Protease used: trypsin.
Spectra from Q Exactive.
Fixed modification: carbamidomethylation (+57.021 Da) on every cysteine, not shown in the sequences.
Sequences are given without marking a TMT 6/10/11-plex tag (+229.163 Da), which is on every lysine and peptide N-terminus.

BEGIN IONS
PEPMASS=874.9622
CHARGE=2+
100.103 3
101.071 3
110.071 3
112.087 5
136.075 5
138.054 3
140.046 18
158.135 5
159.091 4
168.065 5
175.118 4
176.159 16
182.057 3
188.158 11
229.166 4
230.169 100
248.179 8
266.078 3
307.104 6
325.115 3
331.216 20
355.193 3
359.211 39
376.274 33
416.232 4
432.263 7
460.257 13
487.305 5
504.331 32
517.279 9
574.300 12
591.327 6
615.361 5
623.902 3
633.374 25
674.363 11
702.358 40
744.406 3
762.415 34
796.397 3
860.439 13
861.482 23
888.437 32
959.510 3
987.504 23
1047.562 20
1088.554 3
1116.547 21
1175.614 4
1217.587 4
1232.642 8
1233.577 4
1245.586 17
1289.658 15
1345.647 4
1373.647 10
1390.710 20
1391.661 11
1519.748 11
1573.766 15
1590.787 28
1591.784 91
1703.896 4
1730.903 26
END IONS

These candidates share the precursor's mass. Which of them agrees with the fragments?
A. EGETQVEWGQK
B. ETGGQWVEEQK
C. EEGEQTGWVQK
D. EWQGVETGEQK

The answer is B. Count the b and y ions that match: 7 for A, 20 for B, 6 for C and 8 for D.

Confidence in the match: 99%
Assigned peaks: 101.071 = immonium Q, 159.091 = immonium W, 230.169 = tag ion, 331.216 = a1, 359.211 = b1, 376.274 = y1, 432.263 = a2, 460.257 = b2, 487.305 = y2-17, 504.331 = y2, 517.279 = b3, 574.300 = b4, 615.361 = y3-18, 633.374 = y3, 674.363 = a5, 702.358 = b5, 744.406 = y4-18, 762.415 = y4, 860.439 = a6, 861.482 = y5, 888.437 = b6, 959.510 = a7, 987.504 = b7, 1047.562 = y6, 1088.554 = a8, 1116.547 = b8, 1175.614 = y7, 1217.587 = a9, 1232.642 = y8, 1245.586 = b9, 1289.658 = y9, 1345.647 = a10, 1373.647 = b10, 1390.710 = y10